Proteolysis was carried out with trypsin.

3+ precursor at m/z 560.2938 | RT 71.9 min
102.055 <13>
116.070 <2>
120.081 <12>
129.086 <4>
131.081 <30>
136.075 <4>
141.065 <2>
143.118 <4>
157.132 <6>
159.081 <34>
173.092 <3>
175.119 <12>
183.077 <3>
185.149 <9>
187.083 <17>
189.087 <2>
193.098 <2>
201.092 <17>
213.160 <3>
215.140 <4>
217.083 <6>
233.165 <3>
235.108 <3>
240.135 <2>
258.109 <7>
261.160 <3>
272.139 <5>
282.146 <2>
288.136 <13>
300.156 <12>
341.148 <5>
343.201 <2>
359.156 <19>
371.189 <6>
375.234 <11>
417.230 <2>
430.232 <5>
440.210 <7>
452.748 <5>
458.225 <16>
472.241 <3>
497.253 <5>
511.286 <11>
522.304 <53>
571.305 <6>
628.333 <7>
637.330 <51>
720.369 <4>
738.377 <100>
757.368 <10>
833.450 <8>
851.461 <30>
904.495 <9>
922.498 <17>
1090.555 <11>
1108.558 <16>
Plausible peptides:
  SAEAVLGEALTDFSLR (99%)
PTMs: none
Molecular formula: C73H119N19O26
Precursor mass error: +1.3 ppm
Matched intensity: 77%
Residues the ladder does not order: S1-A4, S14-L15
Assigned peaks: 738.377 (y6); 522.304 (y4); 637.330 (y5); 851.461 (y7); 131.081 (a2); 359.156 (b4); 922.498 (y8); 1108.558 (y10); 458.225 (b5); 102.055 (immonium E); 120.081 (immonium F); 175.119 (y1); 300.156 (int(EAV)); 1090.555 (y10-H2O); 375.234 (y3); 757.368 (b8); 904.495 (y8-H2O); 833.450 (y7-H2O); 258.109 (int(GEA)); 440.210 (b5-H2O); 628.333 (b7); 217.083 (int(TD)); 371.189 (int(AEAV)); 571.305 (b6); 341.148 (b4-H2O); 430.232 (a5); 452.748 (y8-H2O²⁺); 215.140 (int(LT)); 720.369 (y6-H2O); 235.108 (int(FS)); 213.160 (int(VL)); 417.230 (y7-H2O²⁺); 282.146 (int(EAV-H2O)); 189.087 (int(TD-CO)); 141.065 (b2-H2O)